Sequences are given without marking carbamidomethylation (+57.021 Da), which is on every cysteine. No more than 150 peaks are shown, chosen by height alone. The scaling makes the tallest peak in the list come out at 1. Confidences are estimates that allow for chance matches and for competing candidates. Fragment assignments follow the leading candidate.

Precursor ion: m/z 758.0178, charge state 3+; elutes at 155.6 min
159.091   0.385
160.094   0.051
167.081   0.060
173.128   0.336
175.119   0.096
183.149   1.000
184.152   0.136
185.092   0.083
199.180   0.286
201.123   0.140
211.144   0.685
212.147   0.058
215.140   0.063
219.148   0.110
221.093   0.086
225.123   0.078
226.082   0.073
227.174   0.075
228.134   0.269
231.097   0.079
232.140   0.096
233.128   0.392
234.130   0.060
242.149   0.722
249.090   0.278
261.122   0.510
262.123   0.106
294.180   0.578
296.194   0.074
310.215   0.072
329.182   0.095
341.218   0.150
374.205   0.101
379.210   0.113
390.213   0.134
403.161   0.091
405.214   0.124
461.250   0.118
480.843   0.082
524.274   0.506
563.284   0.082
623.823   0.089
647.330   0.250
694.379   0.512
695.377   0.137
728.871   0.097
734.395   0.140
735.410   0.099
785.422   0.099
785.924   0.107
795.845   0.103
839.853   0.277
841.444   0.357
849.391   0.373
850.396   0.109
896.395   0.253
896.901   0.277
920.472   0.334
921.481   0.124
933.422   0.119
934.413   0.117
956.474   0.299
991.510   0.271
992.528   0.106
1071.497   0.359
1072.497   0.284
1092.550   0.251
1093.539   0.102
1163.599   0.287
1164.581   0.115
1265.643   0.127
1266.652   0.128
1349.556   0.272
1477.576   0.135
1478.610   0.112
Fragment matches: y2 at 294.180 | y4 at 524.274 | y6 at 694.379 | y7 at 841.444 | y8 at 956.474 | y9 at 1071.497 | b2 at 242.149 | b3 at 341.218 | y3-H2O at 405.214 | b2-NH3 at 225.123 | int(VQT) at 329.182 | y6 M+1 at 695.377 | y9 M+1 at 1072.497
Best hit: LQVQTLDENCDDFGITEFK
How sure: very likely
Modifications: only the fixed ones | Elemental formula: C98H150N24O36S | Monoisotopic mass: 2271.0365 Da | Precursor error: -2.2 ppm | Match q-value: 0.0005 | Measured neutral mass: 2271.032 Da | Stretches of unproven order: L1-Q2, Q4-C10, G14-I15, T16-E17, F18-K19

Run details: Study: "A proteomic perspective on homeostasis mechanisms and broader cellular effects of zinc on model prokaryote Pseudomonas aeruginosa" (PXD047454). The analysed material came from Pseudomonas aeruginosa PAO1. Cell pellets lysed in HEPES/SDS, benzonase, DTT/iodoacetamide, magnetic bead (SP3-like) clean-up, trypsin digestion; C18 nanoLC 240-min gradient on Q Exactive, DDA top10 and DIA 24 m/z windows. Recorded for this sample: material: cells; medium: M9 minimal medium; time: 16 h (mid-log phase). Digestion enzyme: trypsin. For these measurements the instrument was Q Exactive.